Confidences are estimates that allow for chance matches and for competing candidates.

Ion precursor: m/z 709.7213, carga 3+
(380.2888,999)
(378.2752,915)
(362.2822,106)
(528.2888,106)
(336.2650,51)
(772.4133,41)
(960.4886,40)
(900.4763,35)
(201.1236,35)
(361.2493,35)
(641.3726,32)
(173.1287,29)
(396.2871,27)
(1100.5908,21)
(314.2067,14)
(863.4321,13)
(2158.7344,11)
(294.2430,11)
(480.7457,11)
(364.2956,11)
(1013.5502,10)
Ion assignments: 173.1287: a2; 201.1236: b2; 314.2067: b3; 528.2888: y4; 641.3726: y5; 772.4133: y6; 900.4763: y7; 1013.5502: y8; 1100.5908: y9
Candidate: SLLMSVGPIQSLQMLPQQR at M+1
Probability: 0.90
Calculated monoisotopic mass: 2125.1388 Da
Explained intensity: 13%
Backbone bonds with an ion: 8 of 18
From protein: RNA-binding protein 33 (RBM33, Q96EV2)
Protein's organism: Homo sapiens

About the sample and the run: The biological material was derived from Homo sapiens. Sample conditions: strain: U2OS; treatment: hydroxyurea; time: 24 h; extract: His10-SUMO-2 conjugate purification (denaturing). The digesting enzyme was trypsin. How were the ions fragmented? By HCD.